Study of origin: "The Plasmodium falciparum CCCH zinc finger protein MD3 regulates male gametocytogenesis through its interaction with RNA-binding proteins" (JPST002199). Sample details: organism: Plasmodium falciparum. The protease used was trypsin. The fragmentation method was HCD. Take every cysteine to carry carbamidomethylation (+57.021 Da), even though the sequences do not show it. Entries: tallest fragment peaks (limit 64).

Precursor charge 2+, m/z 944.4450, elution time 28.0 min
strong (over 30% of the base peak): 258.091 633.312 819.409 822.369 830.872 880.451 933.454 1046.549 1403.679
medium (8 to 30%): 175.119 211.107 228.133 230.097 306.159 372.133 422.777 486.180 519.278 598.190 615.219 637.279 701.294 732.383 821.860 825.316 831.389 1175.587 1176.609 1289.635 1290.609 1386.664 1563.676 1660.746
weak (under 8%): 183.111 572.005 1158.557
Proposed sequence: LNPCNNEINSVNNVMR
Certainty: 0.99
Mods: only the fixed ones
Chemical formula: C75H126N26O27S2
Monoisotopic mass: 1886.8727 Da
Precursor mass error: +1.4 ppm
Share of listed intensity explained: 79%
Cleavages seen: 13 of 15
Fragment assignments: 175.119 [y(1)] | 211.107 [b(2)-NH3] | 228.133 [b(2)] | 230.097 [int. PC-CO] | 258.091 [int. PC] | 306.159 [y(2)] | 372.133 [int. NPC] | 519.278 [y(4)] | 615.219 [int. PCNNE] | 633.312 [y(5)] | 732.383 [y(6)] | 819.409 [y(7)] | 821.860 [y(14)-H2O++] | 822.369 [y(14)-NH3++] | 825.316 [b(7)-NH3] | 830.872 [y(14)++] | 933.454 [y(8)] | 1046.549 [y(9)] | 1158.557 [y(10)-NH3] | 1175.587 [y(10)] | 1289.635 [y(11)] | 1386.664 [y(12)-NH3] | 1403.679 [y(12)] | 1563.676 [y(13)] | 1660.746 [y(14)]